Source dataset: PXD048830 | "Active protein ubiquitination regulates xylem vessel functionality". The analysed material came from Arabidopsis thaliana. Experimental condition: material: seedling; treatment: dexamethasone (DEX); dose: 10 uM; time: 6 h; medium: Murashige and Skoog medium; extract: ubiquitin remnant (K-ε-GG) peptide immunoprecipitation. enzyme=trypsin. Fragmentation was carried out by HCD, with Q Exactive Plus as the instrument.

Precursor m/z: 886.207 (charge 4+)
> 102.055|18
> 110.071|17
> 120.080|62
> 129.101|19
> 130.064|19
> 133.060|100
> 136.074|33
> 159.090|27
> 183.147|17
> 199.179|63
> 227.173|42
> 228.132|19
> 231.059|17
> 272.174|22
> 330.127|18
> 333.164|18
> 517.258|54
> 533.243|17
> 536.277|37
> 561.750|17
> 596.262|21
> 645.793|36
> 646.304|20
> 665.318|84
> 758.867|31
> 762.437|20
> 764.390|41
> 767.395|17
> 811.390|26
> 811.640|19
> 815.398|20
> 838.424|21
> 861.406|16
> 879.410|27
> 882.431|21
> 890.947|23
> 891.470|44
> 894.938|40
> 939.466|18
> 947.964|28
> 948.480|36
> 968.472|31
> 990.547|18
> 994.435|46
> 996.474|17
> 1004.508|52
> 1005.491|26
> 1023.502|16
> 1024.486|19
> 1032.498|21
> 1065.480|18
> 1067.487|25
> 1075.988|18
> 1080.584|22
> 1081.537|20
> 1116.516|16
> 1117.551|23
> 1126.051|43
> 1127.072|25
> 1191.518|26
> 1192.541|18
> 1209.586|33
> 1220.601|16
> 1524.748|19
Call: LLPPGGQVEVDDAGSVINWASENLK(+114.04)AHLPTSVN (fairly confident, 90%)
PTMs: a diglycine remnant of ubiquitin on K25 | Measured neutral mass: 3540.799 Da
Fragment assignments: 133.060 -> y(1), 517.258 -> y(5), 767.395 -> y(7), 838.424 -> y(8), 1080.584 -> y(9), 890.947 -> y(15)++, 947.964 -> y(16)++, 1004.508 -> y(17)++, 1126.051 -> y(20)++, 227.173 -> b(2), 762.437 -> b(8), 990.547 -> b(10), 1220.601 -> b(12), 882.431 -> y(15)-NH3++, 939.466 -> y(16)-NH3++, 1117.551 -> y(20)-NH3++, 199.179 -> a(2), 330.127 -> internal VDD, 536.277 -> internal PPGGQV, 102.055 -> imm(E), 110.071 -> imm(H), 159.090 -> imm(W)